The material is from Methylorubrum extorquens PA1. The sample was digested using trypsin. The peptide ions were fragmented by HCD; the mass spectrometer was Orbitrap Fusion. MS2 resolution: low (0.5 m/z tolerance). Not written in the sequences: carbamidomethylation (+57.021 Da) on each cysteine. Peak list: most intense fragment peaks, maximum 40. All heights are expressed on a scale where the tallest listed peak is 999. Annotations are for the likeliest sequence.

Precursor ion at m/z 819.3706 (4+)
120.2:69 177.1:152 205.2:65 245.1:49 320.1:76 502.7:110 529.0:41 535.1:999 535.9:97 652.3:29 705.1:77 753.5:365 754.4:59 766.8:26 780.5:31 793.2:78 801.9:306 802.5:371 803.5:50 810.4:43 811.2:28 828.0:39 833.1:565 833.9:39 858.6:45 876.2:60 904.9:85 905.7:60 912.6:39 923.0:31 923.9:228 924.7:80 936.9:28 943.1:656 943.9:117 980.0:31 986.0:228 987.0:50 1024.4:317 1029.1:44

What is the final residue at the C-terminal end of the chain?
Arginine, i.e. R.

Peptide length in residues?
Residue count: 33.

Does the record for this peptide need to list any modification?
Negative.

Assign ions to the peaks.
705.1 = y16²⁺ | 753.5 = y17²⁺ +P | 502.7 = y17³⁺ | 801.9 = y18²⁺ +P | 535.1 = y18³⁺ | 858.6 = y19²⁺ +L | 923.0 = y20²⁺ +E | 1029.1 = y22²⁺ +PD | 833.1 = y25³⁺ +PRW | 904.9 = y27³⁺ +SE | 923.9 = y28³⁺ +G | 943.1 = y29³⁺ +G | 986.0 = y30³⁺ +E | 1024.4 = y31³⁺ +D | 205.2 = b2 +GF | 320.1 = b3 +D | 177.1 = a2 | 120.2 = imm. F

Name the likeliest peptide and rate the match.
{"GFDEGGSEPRWPDELPPSGGDRFGGGGSAGGNR": "secure, 99%"}

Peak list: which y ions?
y16, y17, y18, y19, y20, y22, y25, y27, y28, y29, y30 and y31.

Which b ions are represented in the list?
b2 and b3.

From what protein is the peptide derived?
Putative transcriptional regulator, cold shock protein (TK0001_2794, A0A1P8QSU0), residues 14 to 46; the same sequence is also encoded elsewhere (other genes: 1).

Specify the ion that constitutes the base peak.
m/z 535.1 is y18³⁺: the last 18 residues (PPSGGDRFGGGGSAGGNR), charge 3+.